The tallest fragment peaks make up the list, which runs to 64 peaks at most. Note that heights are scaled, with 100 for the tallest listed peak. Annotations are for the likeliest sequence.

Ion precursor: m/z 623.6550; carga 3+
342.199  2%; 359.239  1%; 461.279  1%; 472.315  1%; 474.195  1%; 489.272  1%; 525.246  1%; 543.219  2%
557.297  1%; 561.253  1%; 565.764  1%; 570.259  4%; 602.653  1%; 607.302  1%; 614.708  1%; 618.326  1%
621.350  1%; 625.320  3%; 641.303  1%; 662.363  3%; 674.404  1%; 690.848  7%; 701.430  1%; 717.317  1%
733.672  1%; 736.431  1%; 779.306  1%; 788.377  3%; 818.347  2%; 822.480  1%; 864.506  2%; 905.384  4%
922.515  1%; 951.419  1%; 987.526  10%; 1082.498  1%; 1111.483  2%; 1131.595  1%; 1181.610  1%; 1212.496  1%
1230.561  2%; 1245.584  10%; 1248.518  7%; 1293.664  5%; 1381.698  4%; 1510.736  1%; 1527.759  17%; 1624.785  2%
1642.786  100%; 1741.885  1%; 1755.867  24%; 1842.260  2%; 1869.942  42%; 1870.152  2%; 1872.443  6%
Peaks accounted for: 1642.786 y12, 1755.867 y13, 1527.759 y11, 690.848 y10^2, 1293.664 y9, 342.199 b3, 1624.785 y12-18, 1510.736 b11, 461.279 a4, 489.272 b4, 701.430 y5, 359.239 y3
Sequence: LLDFSYEHYQK(+86.04)ALR (very likely, 85%)
Molecular formula: C87H129N21O25
Error: -2.0 ppm
Bond coverage: 7 of 13
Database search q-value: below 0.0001
Protein match: BOS complex subunit NCLN (Ncln, Q8VCM8)
Species: Mus musculus

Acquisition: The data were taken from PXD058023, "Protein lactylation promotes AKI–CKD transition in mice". Organism of origin: Mus musculus. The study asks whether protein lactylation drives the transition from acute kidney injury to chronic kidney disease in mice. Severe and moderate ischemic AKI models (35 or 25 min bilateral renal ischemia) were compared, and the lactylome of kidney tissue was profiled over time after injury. Sample conditions: material: kidney. Digestion: trypsin. Acquired on timsTOF Pro. Where isotope peaks gave a fragment's charge, it was converted to its singly charged m/z.